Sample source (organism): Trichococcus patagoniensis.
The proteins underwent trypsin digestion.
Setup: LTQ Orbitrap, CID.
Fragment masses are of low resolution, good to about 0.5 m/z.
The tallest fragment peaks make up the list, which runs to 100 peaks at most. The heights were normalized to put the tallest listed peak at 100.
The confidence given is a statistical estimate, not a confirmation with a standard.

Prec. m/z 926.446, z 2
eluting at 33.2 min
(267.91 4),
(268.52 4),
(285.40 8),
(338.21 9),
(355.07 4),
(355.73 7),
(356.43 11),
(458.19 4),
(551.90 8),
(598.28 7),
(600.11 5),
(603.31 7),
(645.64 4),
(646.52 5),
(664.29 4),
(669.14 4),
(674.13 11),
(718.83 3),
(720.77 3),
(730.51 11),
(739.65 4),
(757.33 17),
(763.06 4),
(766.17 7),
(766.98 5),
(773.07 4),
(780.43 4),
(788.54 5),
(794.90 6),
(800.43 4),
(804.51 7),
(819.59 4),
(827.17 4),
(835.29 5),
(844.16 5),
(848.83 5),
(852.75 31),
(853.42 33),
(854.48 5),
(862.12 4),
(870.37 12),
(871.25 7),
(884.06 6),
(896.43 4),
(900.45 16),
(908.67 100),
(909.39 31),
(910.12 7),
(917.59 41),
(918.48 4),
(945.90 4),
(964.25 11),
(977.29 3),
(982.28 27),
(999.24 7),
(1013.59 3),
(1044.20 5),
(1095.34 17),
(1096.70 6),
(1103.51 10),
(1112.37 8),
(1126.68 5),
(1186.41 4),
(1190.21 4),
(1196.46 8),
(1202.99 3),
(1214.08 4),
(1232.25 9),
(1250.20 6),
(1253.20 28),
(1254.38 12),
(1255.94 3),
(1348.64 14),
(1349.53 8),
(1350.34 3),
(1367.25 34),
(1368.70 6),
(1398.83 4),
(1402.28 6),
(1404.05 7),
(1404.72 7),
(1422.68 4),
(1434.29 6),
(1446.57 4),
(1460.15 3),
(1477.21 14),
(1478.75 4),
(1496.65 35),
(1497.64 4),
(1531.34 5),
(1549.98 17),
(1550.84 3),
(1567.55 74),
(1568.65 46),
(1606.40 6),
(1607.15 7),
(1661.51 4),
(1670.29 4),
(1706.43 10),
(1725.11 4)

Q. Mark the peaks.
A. y5 at 603.31, y6 at 766.17, y7 at 853.42, y9 at 1095.34, y10 at 1196.46, y12 at 1367.25, y13 at 1496.65, y14 at 1567.55, y15²⁺ at 852.75, b7 at 757.33, b8 at 870.37, b9 at 999.24, b12 at 1348.64, y7-H2O at 835.29, y8-H2O at 964.25, b3-H2O at 338.21, b11-NH3 at 1232.25, y8 or b9-NH3 at 982.28, prec-H2O²⁺ at 917.59, y7 iso1 at 854.48, b8 iso1 at 871.25, y13 iso1 at 1497.64, y14 iso1 at 1568.65

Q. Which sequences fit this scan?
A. FHAENGTLESYVEEVK (very strong)

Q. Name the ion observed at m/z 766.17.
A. Peak at m/z 766.17, assigned y6: the last 6 residues (YVEEVK), charge 1+.

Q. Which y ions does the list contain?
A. y5, y6, y7, y9, y10, y12, y13, y14 and y15.

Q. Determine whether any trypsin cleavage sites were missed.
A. No.